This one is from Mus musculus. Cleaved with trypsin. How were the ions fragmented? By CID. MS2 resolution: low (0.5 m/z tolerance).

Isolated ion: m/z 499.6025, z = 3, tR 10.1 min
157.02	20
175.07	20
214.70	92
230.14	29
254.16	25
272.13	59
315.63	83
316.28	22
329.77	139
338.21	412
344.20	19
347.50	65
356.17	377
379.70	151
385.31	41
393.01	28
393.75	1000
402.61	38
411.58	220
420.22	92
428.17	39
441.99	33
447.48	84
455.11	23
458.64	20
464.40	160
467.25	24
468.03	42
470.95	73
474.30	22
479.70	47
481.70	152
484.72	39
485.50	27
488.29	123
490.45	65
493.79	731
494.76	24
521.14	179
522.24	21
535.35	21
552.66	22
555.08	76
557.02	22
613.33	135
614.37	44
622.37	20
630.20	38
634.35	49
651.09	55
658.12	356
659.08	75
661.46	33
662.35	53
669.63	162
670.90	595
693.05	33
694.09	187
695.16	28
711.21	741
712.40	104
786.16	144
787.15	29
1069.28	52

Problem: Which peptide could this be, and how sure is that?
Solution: [+229.1629]-YQHQPGERPR
Assignment confidence: 99%

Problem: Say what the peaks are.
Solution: 157.02 y1-H2O; 175.07 y1; 214.70 y3^2+; 272.13 y2; 329.77 b3^2+; 356.17 y6^2+; 393.01 b1; 393.75 b4^2+; 411.58 y7-NH3^2+ or y7-H2O^2+; 420.22 y7^2+; 428.17 y3; 493.79 parent-H2O^3+; 521.14 b2; 522.24 b2 M+1; 535.35 b7^2+; 552.66 y9^2+; 557.02 y4; 613.33 b8^2+; 630.20 a3; 658.12 b3; 659.08 b3 M+1; 711.21 y6; 712.40 y6 M+1; 786.16 b4; 787.15 b4 M+1; 1069.28 b7

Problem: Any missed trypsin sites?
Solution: It has none.

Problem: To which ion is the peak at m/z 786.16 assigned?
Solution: m/z 786.16 is b4: the first 4 residues (YQHQ), charge 1+.

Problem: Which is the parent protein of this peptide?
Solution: MAGUK p55 subfamily member 3 (Mpp3, O88910), residues 377 to 386.

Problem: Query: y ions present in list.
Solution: y1, y2, y3, y4, y6, y7 and y9.